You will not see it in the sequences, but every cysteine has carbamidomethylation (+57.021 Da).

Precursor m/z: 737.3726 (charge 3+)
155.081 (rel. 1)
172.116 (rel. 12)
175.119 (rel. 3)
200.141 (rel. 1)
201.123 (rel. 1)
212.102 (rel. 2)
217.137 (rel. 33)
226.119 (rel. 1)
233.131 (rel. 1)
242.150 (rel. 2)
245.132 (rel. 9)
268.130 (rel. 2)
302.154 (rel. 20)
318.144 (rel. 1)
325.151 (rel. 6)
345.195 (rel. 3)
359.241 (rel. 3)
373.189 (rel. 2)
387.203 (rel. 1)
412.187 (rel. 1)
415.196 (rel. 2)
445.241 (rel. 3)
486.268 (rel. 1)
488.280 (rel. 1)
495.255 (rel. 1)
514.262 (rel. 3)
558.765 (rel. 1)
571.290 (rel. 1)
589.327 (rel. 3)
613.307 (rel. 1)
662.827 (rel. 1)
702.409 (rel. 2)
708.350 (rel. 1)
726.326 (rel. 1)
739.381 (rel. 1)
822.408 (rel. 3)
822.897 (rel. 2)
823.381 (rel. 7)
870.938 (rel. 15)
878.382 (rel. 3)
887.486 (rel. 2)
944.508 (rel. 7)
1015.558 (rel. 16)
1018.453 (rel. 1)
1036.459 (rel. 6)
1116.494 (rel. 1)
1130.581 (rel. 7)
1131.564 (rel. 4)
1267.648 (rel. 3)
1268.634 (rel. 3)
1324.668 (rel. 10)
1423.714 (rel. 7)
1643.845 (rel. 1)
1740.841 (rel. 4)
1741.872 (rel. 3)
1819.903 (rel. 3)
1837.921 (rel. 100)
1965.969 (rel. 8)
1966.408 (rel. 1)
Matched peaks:
- 155.081: int PG
- 175.119: y1
- 217.137: a2
- 226.119: int GAP
- 242.150: int QL
- 245.132: b2
- 302.154: b3
- 318.144: int PGY
- 345.195: a4
- 359.241: y3
- 373.189: b4
- 415.196: int PPGY
- 488.280: y4
- 514.262: int PPGYV
- 571.290: int PPGYVG
- 589.327: y5
- 662.827: y13 2+
- 702.409: y6
- 822.408: y16 2+
- 870.938: y17 2+
- 887.486: y8
- 944.508: y9
- 1015.558: y10
- 1130.581: y11
- 1267.648: y12
- 1324.668: y13
- 1423.714: y14
- 1643.845: y16
- 1740.841: y17
- 1819.903: y18-H2O
- 1837.921: y18
- 1965.969: y20
Plausible peptides: {"MIGAPPGYVGHDAGGQLTEALR": "high, 99%"}
Modifications: none; Formula: C96H152N28O30S; Monoisotopic mass: 2209.0950 Da; Backbone bonds with an ion: 17 of 21; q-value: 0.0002; Organism: Verticillium dahliae

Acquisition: The sample originates from Verticillium dahliae JR2. Recorded for this sample: strain: JR2; material: mycelium; medium: potato dextrose medium; time: 72 h growth; extract: GFP-Trap affinity pull-down. Cleavage enzyme: trypsin. Spectrometer: Q Exactive HF. The peak lists were processed by MaxQuant, which moves fragments of known charge to their 1+ m/z.